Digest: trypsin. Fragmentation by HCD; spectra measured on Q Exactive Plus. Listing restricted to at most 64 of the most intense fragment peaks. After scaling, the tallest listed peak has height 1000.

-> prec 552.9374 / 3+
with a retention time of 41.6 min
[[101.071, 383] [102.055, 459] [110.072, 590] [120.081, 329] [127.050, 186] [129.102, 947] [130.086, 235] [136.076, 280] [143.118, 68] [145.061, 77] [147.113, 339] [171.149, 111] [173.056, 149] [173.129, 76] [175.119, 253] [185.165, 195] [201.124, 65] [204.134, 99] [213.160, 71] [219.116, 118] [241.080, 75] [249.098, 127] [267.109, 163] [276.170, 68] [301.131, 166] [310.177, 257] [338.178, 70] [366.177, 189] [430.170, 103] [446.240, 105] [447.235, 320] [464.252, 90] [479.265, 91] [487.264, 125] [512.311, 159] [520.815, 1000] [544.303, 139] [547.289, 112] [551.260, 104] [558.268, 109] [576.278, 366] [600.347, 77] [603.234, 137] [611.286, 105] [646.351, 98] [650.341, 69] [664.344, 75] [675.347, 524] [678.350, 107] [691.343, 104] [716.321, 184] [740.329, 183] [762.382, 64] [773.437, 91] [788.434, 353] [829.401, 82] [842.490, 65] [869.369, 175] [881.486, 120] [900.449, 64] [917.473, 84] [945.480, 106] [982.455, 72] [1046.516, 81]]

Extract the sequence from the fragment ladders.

The precursor sits at m/z 552.9374 with charge 3+, so the neutral mass is 1655.790 Da.

y ladder (C-terminus first), start = water + proton (19.018):
y1 147.113: +128.095 = K
y2 310.177: +163.064 = Y
y3 447.235: +137.058 = H
y4 576.278: +129.043 = E
y5 675.347: +99.069 = V
y6 788.434: +113.087 = L/I
y7 917.473: +129.039 = E
y8 1046.516: +129.043 = E
From the end of the y ladder to the whole peptide (MH+): 610.28 = a gap that this step does not resolve

b series, N-terminal residue first, counted from a proton (1.007):
b2 276.170: +275.163 = perhaps F + K (order unknown)
b4 464.252: +188.082 = perhaps S + T (order unknown)
b5 611.286: +147.034 = M(+15.99)
b6 740.329: +129.043 = E
b7 869.369: +129.040 = E
b8 982.455: +113.086 = L/I

What the steps support is [275.163 Da][188.082 Da]M(ox)EELVEHYK; they leave the rest open. Read L as L or I.

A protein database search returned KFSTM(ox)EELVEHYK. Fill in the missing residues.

KF weighs 275.163, for the gap of 275.163.
ST weighs 188.080, for the gap of 188.082.
Peptide mass: 1655.787 Da (calculated).

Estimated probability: 99%
Peak assignments: y1+ +K (147.113), y2+ +Y (310.177), y3+ +H (447.235), y4+ +E (576.278), y5+ +V (675.347), y5++ (338.178), y6+ +L (788.434), y7+ +E (917.473), y8+ +E (1046.516), b2+ +KF (276.170), b4+ +ST (464.252), b5+ +M(ox) (611.286), b6+ +E (740.329), b7+ +E (869.369), b8+ +L (982.455), y1-H2O+ (129.102), y1-NH3+ (130.086), y4-H2O+ (558.268), y7-NH3+ (900.449), b4-H2O+ (446.240), b5-CH4SO+ (547.289), int LV-CO (185.165), int LV (213.160), int EH-H2O (249.098), int EH (267.109), int HY (301.131), int VEH (366.177), int EHY (430.170), int LVEH (479.265), Imm-E (102.055), Imm-H (110.072), Imm-F (120.081), Imm-Y (136.076)